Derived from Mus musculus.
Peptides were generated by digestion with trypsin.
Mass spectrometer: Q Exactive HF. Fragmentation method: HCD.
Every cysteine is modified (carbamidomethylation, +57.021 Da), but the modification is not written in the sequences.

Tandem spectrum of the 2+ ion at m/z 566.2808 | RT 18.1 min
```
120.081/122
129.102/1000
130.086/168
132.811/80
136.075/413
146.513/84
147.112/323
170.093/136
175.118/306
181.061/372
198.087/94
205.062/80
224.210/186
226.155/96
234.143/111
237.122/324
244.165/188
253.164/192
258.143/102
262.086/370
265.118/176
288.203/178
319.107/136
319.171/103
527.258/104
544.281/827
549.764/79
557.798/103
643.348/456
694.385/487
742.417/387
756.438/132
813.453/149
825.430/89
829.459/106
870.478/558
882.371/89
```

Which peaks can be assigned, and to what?
  175.118 y1
  198.087 b2-CH4SO
  262.086 b2
  319.107 b3
  319.171 y3
  527.258 y5-NH3
  544.281 y5
  643.348 y6
  742.417 y7
  813.453 y8
  870.478 y9

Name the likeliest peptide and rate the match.
  NM[Oxidation]GAVVPQGSR	confident